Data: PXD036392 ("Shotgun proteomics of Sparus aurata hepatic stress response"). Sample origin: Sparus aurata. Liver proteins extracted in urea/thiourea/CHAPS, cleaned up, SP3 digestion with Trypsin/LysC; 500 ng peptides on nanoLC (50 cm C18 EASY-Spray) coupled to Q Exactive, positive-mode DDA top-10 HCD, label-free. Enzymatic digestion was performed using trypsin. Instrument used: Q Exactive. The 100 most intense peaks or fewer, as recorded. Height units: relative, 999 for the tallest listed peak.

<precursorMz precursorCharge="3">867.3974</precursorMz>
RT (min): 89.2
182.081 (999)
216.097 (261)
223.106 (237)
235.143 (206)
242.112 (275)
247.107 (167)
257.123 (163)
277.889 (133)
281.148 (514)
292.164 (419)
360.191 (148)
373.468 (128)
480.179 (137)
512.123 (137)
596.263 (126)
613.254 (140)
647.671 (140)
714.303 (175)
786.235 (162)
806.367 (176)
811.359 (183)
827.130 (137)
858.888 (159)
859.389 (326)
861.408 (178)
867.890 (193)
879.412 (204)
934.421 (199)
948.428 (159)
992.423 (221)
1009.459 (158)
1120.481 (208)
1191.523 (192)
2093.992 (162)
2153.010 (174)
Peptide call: GEYKPSGSADQASQQSLYTASYVY, probability 0.90
Mass error: -0.4 ppm; Backbone bonds with an ion: 7 of 23; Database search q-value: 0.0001; Protein's organism: Sparus aurata; Order not fixed by the main ion series: G1-S8, A9-D10, S13-S16, L17-Y22
Interpreted peaks:
182.081,y1
216.097,int SQ
242.112,int PSG
257.123,int QQ
281.148,y2
292.164,int YK
596.263,b12^2
806.367,b8
811.359,b16^2
858.888,b17-18^2
859.389,b9-18
992.423,b10
1120.481,b11
1191.523,b12